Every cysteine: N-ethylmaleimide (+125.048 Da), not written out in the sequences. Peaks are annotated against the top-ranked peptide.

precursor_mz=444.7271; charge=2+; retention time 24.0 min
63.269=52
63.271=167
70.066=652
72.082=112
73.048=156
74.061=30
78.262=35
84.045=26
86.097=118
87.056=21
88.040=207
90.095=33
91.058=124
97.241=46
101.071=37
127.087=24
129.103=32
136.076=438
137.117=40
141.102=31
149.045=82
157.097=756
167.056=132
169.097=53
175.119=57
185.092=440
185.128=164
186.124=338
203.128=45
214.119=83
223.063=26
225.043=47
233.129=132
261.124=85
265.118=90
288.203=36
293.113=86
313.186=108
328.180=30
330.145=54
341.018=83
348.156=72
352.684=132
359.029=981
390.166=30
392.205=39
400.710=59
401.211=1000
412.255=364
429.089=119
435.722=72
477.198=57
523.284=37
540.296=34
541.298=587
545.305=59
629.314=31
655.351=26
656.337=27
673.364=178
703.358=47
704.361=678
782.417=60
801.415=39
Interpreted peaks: [(185.128, "y1"), (313.186, "y2"), (412.255, "y3"), (541.298, "y4"), (704.361, "y5"), (352.684, "y5(2+)"), (801.415, "y6"), (401.211, "y6(2+)"), (185.092, "b2"), (348.156, "b3"), (477.198, "b4"), (523.284, "y4-18"), (392.205, "y6-18(2+)"), (330.145, "b3-18"), (157.097, "a2"), (435.722, "prec-18(2+)"), (233.129, "int. PY-28"), (261.124, "int. PY"), (265.118, "int. YE-28"), (293.113, "int. YE"), (390.166, "int. PYE"), (70.066, "P immonium"), (72.082, "V immonium"), (84.045, "E-18 immonium"), (101.071, "Q immonium"), (136.076, "Y immonium")]
Suggested sequence: SPYEVQR[+10.0083] (confident)
Molecular formula: C32[13C]6H59N7[15N]4O13
Calculated mass: 887.4377 Da
Mass error: +2.2 ppm
Matched intensity: 63%
Bonds covered: 6 of 6
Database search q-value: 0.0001
From protein: ATP-dependent RNA helicase p62 (Rm62, P19109)
Residues: 257-263
Taxon: Drosophila melanogaster
Measured neutral mass: 887.440 Da

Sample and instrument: Derived from Drosophila melanogaster. The sample: strain: S2R+; material: cells; silac mix: Hakai knockdown (heavy) vs lacZ control knockdown (light), forward. Enzyme used for proteolysis: trypsin. For these measurements the instrument was Q Exactive Plus and fragmentation was done by HCD.